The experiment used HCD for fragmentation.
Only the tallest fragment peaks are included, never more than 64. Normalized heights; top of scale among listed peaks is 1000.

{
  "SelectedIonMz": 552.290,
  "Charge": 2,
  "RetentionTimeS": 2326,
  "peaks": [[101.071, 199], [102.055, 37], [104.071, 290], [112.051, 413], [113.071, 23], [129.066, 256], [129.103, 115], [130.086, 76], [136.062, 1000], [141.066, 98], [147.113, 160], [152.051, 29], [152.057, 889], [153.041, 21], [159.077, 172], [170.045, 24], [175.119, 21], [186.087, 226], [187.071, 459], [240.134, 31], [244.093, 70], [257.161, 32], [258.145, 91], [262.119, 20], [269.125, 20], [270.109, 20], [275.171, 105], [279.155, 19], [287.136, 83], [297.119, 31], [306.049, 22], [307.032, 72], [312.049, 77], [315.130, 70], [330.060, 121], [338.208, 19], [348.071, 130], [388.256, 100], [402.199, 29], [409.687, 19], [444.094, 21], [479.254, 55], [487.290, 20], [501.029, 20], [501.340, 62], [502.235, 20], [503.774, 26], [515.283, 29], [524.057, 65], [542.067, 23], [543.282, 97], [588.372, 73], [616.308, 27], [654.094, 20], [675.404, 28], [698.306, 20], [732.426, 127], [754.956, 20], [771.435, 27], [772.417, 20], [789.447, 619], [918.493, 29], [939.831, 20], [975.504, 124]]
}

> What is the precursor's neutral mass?
1102.565 Da, calculated as (m/z − 1.00728) × 2.

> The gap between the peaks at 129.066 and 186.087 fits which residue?
The spacing comes out at 57.021. That corresponds to glycine (G), residue mass 57.021.

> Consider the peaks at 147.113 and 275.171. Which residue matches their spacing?
Spacing 128.058 -> glutamine (Q), residue mass 128.059.

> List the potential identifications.
GAGEGGSSLLQK
How sure: firm, 99%

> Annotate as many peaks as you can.
* 147.11 = y1
* 275.17 = y2
* 388.26 = y3
* 501.34 = y4
* 588.37 = y5
* 675.40 = y6
* 338.21 = y6++
* 732.43 = y7
* 789.45 = y8
* 918.49 = y9
* 975.50 = y10
* 129.07 = b2
* 186.09 = b3
* 315.13 = b4
* 129.10 = y1-H2O
* 130.09 = y1-NH3
* 257.16 = y2-H2O
* 258.15 = y2-NH3
* 771.44 = y8-H2O
* 772.42 = y8-NH3
* 479.25 = y10-H2O++
* 297.12 = b4-H2O
* 698.31 = b9-H2O
* 101.07 = a2
* 287.14 = a4
* 543.28 = precursor-H2O++
* 244.09 = internal GEG
* 102.06 = E immonium

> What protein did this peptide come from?
Protein KRI1 homolog (KRI1, Q8N9T8), residues 176 to 187.

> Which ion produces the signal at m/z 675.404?
That peak, m/z 675.404, is y6: the last 6 residues (SSLLQK), charge 1+.